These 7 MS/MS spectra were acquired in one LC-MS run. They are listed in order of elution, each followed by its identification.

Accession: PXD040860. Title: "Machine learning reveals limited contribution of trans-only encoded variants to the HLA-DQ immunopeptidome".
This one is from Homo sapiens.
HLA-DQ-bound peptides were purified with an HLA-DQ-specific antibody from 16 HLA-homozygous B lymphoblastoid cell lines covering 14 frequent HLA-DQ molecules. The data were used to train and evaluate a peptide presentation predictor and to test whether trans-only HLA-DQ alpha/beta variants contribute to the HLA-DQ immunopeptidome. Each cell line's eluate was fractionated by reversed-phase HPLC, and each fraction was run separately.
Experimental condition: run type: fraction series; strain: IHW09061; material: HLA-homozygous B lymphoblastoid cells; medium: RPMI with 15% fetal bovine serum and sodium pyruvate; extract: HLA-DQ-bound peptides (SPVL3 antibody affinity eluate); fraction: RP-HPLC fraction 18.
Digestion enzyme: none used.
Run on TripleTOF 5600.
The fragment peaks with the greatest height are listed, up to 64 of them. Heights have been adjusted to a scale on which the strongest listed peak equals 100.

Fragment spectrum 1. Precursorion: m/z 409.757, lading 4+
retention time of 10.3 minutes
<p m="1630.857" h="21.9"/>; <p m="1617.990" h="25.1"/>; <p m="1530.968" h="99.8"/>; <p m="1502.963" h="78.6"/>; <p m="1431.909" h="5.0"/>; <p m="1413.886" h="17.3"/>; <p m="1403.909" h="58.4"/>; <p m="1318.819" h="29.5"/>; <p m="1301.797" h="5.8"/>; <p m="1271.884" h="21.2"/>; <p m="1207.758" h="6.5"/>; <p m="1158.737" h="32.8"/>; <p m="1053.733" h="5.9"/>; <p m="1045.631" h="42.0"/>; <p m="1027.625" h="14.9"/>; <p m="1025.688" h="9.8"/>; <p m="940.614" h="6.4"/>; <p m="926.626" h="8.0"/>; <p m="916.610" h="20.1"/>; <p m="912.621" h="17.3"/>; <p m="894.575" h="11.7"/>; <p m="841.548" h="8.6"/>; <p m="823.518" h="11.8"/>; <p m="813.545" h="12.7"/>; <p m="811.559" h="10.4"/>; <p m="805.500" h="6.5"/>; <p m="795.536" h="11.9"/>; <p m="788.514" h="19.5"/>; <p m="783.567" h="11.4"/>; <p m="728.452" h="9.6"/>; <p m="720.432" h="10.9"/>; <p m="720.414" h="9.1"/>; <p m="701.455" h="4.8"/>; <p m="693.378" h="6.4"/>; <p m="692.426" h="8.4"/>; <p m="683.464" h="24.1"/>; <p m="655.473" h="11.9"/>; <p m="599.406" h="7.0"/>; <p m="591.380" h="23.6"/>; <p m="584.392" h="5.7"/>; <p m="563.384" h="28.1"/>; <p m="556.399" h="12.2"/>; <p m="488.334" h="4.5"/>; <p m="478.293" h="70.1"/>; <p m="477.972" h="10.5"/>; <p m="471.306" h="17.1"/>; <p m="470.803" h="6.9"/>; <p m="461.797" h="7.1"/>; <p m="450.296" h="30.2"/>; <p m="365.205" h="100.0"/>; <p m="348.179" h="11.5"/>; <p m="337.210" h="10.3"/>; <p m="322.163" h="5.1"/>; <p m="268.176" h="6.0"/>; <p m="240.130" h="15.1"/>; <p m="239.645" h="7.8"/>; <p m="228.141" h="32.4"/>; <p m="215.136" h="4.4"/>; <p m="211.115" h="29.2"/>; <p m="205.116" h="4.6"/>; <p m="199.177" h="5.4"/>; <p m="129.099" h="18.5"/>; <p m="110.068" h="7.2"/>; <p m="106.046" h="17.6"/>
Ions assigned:
106.046 → y1
205.116 → y2
701.455 → y6
788.514 → y7
916.610 → y8
1045.631 → y9
1158.737 → y10
228.141 → b2
365.205 → b3
478.293 → b4
239.645 → b4++
591.380 → b5
720.414 → b6
1318.819 → b11
1431.909 → b12
477.972 → b12+++
1530.968 → b13
215.136 → y4-NH3++
584.392 → y5-H2O
683.464 → y6-H2O
450.296 → y8-NH3++
1027.625 → y9-H2O
211.115 → b2-NH3
348.179 → b3-NH3
1301.797 → b11-NH3
1413.886 → b12-H2O
337.210 → a3
563.384 → a5
692.426 → a6
1403.909 → a12
1502.963 → a13
471.306 → int KSVR
Best match: ARHLIEKSVRKIVS (0.99)

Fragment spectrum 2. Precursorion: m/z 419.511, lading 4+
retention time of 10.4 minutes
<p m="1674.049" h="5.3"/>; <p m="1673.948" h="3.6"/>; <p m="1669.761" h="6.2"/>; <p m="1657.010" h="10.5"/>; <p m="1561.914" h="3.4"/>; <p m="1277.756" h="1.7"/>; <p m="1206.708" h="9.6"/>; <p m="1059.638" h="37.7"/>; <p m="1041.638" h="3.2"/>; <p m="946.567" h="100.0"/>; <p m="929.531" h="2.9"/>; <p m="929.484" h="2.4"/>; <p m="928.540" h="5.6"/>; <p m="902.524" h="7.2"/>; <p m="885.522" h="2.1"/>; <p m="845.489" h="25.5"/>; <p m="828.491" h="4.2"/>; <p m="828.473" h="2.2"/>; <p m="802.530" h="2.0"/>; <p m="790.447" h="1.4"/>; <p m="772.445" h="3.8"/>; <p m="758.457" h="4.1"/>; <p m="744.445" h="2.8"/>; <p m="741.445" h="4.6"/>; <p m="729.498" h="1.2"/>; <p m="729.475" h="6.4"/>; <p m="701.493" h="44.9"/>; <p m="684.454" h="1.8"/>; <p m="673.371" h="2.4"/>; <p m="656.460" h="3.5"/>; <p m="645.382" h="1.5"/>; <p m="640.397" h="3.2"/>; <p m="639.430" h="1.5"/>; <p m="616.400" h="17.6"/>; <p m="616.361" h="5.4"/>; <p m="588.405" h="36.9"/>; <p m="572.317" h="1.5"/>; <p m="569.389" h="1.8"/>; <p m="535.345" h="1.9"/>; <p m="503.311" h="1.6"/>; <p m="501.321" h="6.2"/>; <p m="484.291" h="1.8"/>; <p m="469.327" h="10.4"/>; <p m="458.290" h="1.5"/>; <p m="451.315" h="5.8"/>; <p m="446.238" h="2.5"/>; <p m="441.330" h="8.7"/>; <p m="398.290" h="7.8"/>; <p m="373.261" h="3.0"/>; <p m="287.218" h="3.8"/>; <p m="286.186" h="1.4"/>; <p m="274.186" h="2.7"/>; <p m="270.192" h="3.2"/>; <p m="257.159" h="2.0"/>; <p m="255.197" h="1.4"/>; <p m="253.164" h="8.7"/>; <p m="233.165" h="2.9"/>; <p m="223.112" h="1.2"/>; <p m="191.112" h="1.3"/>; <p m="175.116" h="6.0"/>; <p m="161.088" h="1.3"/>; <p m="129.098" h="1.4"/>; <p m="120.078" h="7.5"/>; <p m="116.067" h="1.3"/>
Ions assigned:
175.116 → y1
274.186 → y2
373.261 → y3
501.321 → y4
758.457 → y6
845.489 → y7
946.567 → y8
1059.638 → y9
1206.708 → y10
1277.756 → y11
1561.914 → y13
270.192 → b2
398.290 → b3
469.327 → b4
616.400 → b5
729.475 → b6
257.159 → y2-NH3
484.291 → y4-NH3
640.397 → y5-NH3
741.445 → y6-NH3
828.473 → y7-NH3
928.540 → y8-H2O
929.531 → y8-NH3
1041.638 → y9-H2O
772.445 → y13-H2O++
253.164 → b2-NH3
451.315 → b4-H2O
441.330 → a4
588.405 → a5
701.493 → a6
446.238 → int TSTR
503.311 → int RKAF
120.078 → immonium F
Best match: IRKAFITSTRQVVR (0.99)

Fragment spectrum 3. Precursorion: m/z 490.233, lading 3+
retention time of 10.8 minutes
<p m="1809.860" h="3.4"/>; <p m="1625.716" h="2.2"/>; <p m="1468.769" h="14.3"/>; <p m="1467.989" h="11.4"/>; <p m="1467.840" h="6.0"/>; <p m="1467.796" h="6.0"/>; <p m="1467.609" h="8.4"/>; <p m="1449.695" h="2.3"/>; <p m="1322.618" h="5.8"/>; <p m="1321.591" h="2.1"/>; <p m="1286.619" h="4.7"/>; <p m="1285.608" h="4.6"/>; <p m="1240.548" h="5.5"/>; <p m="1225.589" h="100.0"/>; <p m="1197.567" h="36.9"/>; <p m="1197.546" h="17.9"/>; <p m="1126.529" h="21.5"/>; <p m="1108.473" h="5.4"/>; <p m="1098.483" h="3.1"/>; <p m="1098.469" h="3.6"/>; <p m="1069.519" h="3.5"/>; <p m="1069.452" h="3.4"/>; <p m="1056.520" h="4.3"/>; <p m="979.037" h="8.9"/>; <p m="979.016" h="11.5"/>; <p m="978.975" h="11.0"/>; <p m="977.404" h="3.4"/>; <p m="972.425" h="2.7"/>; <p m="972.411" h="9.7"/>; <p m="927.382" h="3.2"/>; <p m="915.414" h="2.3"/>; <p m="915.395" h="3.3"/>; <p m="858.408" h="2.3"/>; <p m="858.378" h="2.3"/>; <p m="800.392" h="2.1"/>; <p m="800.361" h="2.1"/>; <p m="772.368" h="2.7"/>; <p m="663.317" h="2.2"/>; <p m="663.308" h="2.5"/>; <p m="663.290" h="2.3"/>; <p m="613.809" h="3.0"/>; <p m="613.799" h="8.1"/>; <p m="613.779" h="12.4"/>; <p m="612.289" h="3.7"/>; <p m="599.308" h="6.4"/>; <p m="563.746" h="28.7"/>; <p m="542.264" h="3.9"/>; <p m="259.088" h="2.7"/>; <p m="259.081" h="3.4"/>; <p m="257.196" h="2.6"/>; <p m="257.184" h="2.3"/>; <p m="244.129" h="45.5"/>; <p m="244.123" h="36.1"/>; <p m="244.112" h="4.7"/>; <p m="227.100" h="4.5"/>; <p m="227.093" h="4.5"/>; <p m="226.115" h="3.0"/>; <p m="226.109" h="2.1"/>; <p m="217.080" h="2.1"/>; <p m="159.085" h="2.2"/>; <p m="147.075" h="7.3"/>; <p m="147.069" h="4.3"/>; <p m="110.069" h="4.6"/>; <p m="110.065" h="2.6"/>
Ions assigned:
147.075 → y1
244.129 → y2
663.308 → b6
800.361 → b7
915.395 → b8
972.411 → b9
1069.452 → b10
563.746 → b11++
1225.589 → b12
1322.618 → b13
226.115 → y2-H2O
227.100 → y2-NH3
1240.548 → y11-NH3
1108.473 → b11-H2O
772.368 → a7
1197.567 → a12
110.069 → immonium H
Best match: GGPQHWHDGPGVPQ (0.98)

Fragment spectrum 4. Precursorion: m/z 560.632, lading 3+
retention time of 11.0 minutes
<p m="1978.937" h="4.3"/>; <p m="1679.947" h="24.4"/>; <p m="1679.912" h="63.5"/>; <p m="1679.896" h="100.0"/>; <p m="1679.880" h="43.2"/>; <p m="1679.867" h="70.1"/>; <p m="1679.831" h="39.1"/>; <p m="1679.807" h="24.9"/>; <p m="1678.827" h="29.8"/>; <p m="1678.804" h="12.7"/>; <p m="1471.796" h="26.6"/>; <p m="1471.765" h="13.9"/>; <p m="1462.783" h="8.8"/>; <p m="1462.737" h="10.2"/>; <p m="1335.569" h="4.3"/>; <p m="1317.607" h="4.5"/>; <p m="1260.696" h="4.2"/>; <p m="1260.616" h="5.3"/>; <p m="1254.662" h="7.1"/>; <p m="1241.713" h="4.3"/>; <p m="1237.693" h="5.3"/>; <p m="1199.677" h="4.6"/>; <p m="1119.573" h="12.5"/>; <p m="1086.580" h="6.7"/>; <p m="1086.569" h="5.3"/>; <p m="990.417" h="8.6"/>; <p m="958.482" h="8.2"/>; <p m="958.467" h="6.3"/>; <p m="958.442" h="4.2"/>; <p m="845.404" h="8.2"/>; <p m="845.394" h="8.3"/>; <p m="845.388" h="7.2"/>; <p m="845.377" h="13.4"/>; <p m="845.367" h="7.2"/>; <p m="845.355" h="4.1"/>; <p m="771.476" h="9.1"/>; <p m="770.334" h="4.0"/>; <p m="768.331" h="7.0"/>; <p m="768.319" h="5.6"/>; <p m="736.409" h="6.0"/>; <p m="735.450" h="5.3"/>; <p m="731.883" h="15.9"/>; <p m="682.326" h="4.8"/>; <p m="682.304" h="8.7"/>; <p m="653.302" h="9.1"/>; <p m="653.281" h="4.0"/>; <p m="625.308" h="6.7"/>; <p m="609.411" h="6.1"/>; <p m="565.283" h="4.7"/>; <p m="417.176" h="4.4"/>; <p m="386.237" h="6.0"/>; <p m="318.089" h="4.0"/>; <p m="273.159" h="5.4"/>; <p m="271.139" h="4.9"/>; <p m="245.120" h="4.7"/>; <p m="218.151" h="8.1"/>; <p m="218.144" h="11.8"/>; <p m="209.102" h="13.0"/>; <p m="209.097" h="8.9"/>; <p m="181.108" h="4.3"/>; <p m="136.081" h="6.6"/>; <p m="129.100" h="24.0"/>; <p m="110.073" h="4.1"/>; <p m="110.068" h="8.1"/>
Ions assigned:
218.151 → y2
682.304 → y6
845.367 → y7
958.442 → y8
1086.569 → y9
1199.677 → y10
1471.765 → y13
736.409 → y13++
209.102 → b2
1260.696 → b11
1462.737 → b13
731.883 → b13++
129.100 → y1-H2O
181.108 → a2
1679.880 → p
110.073 → immonium H
Best match: AHSGKIKIYFDSDAK (0.90)

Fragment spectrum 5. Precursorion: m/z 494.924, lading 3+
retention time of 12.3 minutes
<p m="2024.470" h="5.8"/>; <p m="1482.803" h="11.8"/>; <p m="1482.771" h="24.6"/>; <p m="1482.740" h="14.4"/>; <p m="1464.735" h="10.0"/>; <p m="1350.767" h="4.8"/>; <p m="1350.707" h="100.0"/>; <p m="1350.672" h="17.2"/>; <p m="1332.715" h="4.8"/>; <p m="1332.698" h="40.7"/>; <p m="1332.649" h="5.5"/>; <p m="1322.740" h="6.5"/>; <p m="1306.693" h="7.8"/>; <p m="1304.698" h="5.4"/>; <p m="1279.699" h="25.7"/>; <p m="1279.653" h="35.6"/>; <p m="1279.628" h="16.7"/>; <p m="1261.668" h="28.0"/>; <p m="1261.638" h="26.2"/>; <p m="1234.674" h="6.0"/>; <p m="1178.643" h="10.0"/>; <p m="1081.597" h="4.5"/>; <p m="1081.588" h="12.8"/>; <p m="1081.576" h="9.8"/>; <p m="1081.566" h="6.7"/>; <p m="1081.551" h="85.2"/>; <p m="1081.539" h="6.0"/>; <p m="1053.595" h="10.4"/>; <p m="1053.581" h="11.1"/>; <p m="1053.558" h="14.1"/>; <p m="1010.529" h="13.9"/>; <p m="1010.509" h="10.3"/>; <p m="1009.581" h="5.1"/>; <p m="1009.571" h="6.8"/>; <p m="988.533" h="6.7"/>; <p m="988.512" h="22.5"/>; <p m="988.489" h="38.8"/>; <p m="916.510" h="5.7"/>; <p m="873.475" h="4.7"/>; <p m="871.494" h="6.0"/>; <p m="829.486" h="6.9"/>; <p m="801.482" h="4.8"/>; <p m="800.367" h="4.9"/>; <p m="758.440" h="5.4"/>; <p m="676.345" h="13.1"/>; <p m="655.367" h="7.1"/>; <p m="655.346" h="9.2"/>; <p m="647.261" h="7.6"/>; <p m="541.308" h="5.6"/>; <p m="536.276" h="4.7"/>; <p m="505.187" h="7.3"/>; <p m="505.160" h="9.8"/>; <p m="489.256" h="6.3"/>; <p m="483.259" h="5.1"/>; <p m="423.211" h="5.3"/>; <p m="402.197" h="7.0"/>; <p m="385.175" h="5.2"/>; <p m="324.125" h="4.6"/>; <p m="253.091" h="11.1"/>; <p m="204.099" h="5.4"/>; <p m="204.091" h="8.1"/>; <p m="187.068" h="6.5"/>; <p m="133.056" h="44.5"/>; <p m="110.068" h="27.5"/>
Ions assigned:
133.056 → y1
204.099 → y2
402.197 → y4
253.091 → b2
324.125 → b3
423.211 → b4
536.276 → b5
1010.509 → b9
1081.551 → b10
1178.643 → b11
1279.653 → b12
1350.707 → b13
187.068 → y2-NH3
385.175 → y4-NH3
1261.638 → b12-H2O
1332.698 → b13-H2O
110.068 → a1
1053.558 → a10
489.256 → p-NH3+++
1482.740 → p
Best match: HDAVLRFNGAPTAN (0.98)

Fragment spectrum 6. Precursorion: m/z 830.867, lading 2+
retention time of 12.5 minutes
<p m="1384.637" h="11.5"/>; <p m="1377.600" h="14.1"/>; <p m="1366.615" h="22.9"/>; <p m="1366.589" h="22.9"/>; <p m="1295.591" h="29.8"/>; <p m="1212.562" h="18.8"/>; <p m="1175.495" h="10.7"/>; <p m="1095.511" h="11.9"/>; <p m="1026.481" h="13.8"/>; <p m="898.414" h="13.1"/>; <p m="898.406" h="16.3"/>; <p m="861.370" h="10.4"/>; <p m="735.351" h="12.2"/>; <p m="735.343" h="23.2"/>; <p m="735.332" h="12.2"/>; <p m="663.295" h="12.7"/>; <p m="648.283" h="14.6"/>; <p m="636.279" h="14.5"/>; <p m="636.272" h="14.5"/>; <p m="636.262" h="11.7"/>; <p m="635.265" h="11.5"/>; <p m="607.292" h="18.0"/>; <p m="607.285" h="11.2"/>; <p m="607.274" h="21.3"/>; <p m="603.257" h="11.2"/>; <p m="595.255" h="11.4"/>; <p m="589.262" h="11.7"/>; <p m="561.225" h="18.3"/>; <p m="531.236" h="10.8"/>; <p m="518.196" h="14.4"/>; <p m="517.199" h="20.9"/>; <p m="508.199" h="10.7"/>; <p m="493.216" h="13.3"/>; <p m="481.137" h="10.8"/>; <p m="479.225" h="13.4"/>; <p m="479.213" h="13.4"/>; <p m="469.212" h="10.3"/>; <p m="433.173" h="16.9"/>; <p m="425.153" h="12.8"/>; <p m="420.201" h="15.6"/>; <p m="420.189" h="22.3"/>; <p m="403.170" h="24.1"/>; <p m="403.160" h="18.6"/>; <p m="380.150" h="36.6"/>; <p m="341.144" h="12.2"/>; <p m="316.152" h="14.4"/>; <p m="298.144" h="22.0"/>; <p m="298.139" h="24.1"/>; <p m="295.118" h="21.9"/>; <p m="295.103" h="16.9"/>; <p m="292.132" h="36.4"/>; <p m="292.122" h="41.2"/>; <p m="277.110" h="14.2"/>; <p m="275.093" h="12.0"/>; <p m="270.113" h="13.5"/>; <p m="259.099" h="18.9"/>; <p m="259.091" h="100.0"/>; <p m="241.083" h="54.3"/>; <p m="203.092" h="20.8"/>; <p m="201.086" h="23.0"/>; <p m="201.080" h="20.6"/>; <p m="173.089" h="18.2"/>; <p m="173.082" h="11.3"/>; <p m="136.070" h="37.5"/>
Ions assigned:
277.110 → y2
635.265 → y6
316.152 → b3
479.213 → b4
607.274 → b5
735.332 → b6
898.406 → b7
1026.481 → b8
1212.562 → b10
1384.637 → b12
259.091 → y2-H2O
298.139 → b3-H2O
589.262 → b5-H2O
1295.591 → b11-H2O
1366.589 → b12-H2O
380.150 → int SEY
420.189 → int YQQ
Best match: VSEYQQYQDATAEE (0.99)

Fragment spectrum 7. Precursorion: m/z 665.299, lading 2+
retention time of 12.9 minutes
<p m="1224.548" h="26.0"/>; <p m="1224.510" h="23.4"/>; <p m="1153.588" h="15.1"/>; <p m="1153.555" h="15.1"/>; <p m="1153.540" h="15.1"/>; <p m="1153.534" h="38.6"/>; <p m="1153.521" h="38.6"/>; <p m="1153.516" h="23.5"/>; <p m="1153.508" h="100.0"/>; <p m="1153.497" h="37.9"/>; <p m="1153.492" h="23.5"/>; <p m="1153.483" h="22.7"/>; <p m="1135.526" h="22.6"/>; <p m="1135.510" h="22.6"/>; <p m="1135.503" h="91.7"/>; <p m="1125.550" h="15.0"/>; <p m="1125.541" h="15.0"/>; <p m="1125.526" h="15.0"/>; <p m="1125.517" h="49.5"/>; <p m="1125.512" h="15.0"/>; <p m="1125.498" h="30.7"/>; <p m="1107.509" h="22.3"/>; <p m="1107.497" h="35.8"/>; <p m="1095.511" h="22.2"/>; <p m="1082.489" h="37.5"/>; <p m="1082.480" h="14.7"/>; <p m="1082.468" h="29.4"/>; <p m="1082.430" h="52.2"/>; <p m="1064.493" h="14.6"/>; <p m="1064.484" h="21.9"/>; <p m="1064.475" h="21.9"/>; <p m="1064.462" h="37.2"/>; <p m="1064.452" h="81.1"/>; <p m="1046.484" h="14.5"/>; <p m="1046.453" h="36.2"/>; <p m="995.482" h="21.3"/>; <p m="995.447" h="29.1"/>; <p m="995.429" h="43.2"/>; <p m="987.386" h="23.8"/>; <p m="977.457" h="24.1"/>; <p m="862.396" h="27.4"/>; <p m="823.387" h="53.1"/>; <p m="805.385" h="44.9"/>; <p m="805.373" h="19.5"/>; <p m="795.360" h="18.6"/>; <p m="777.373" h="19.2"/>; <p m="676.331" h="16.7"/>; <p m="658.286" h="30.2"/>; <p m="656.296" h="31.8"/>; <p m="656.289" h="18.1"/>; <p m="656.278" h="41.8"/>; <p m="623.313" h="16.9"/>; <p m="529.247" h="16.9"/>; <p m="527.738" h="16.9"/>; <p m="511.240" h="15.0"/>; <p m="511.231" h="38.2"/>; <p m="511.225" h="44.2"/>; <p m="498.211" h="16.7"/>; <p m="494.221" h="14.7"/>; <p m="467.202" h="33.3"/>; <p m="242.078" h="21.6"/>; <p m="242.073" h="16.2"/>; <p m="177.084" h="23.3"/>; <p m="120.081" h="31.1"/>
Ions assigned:
177.084 → y2
529.247 → b4
676.331 → b5
823.387 → b6
995.429 → b8
498.211 → b8++
1082.468 → b9
1153.492 → b10
1224.510 → b11
511.225 → b4-H2O
658.286 → b5-H2O
805.373 → b6-H2O
862.396 → b7-H2O
977.457 → b8-H2O
1064.452 → b9-H2O
1135.503 → b10-H2O
1125.498 → a10
656.289 → p-H2O++
467.202 → int FFGD
120.081 → immonium F
Best match: ENERFFGDSAAS (0.98)